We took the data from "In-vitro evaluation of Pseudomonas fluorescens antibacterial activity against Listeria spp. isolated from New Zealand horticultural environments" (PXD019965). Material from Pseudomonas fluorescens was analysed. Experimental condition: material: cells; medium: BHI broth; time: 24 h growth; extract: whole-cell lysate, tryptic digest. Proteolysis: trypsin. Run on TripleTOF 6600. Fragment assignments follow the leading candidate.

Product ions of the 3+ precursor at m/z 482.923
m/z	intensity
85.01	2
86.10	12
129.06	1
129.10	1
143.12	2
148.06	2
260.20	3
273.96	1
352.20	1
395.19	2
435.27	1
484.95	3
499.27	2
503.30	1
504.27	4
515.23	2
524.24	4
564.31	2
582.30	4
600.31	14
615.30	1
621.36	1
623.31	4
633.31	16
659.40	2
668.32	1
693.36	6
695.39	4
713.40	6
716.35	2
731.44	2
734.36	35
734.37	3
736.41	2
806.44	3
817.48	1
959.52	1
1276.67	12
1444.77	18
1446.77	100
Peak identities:
- y2, 260.20
- y4, 504.27
- y5, 633.31
- y6, 734.36
- b3, 352.20
- b4, 499.27
- b5, 600.31
- b6, 713.40
- y1-18, 129.10
- y5-18, 615.30
- y6-18, 716.35
- b5-18, 582.30
- b6-18, 695.39
- L/I immonium, 86.10
Possible peptides: {"TLHFTITEEDLK": 0.99}
Chemical formula: C65H103N15O22
Residues whose order the peaks leave open: T1-H3, E9-D10, L11-K12